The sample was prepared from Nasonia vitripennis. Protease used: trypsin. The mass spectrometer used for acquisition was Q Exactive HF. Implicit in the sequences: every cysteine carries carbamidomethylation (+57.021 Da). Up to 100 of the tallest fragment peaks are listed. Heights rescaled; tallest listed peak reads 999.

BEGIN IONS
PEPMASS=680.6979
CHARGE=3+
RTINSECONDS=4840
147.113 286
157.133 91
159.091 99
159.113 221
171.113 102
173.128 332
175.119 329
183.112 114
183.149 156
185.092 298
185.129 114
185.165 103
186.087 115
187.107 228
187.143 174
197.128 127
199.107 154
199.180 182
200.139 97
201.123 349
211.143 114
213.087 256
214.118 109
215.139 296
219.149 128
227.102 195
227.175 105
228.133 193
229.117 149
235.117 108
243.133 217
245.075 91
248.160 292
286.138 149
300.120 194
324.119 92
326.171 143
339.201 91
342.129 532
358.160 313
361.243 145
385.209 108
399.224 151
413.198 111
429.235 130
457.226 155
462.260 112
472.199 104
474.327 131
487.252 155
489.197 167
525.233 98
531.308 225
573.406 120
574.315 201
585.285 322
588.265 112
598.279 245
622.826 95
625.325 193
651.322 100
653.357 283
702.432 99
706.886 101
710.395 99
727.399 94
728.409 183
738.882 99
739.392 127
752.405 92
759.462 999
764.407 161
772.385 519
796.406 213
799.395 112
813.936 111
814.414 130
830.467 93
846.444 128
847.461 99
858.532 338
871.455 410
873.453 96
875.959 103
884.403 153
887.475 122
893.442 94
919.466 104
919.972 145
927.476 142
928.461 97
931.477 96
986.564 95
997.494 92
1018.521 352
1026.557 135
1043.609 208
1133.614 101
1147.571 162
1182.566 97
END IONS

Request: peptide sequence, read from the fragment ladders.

The 3+ precursor at m/z 680.6979 corresponds to a neutral mass of 2039.072 Da.

y ladder (C-terminus first), start = water + proton (19.018):
y1 147.113: +128.095 = K
y2 248.160: +101.047 = T
y3 361.243: +113.083 = L/I
y4 474.327: +113.084 = L/I
y5 573.406: +99.079 = V
y6 702.432: +129.026 = E
y7 759.462: +57.030 = G
y8 858.532: +99.070 = V
y10 1043.609: +185.077 = maybe A + N, or G + Q; order not shown
What is left from the last y ion to MH+: 996.47 = an open gap

Start at 1.007 (a proton) and follow the b series from the N-terminus:
b2 243.133: +242.126 = maybe E + L/I, or K + N; order not shown
b3 358.160: +115.027 = D
b4 457.226: +99.066 = V
b5 585.285: +128.059 = Q
b(n) 884.403: +299.118 = an open gap
b(n) 997.494: +113.091 = L/I
b(n) 1182.566: +185.072 = maybe A + N, or G + Q; order not shown

Partial sequence: (242.126 Da)DVQ(299.118 Da)L(185.072 Da)VGEVLLTK. I and L are not distinguished.

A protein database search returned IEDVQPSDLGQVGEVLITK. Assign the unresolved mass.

IE weighs 242.127, for the gap of 242.126.
PSD weighs 299.112, for the gap of 299.118.
GQ weighs 185.080, for the gap of 185.072.
Calculated mass 2039.079 Da; observed 2039.072 Da.

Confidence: 0.99
Peak identities:
m/z 147.113: y1
m/z 215.139: a2
m/z 243.133: b2
m/z 248.160: y2
m/z 286.138: int(DLG)
m/z 300.120: int(PSD)
m/z 358.160: b3
m/z 361.243: y3
m/z 385.209: int(VGEV)
m/z 399.224: int(GEVL)
m/z 429.235: a4
m/z 457.226: b4
m/z 474.327: y4
m/z 573.406: y5
m/z 585.285: b5
m/z 598.279: int(PSDLGQ)
m/z 702.432: y6
m/z 728.409: y14^2
m/z 759.462: y7
m/z 858.532: y8
m/z 884.403: b8
m/z 997.494: b9
m/z 1043.609: y10
m/z 1182.566: b11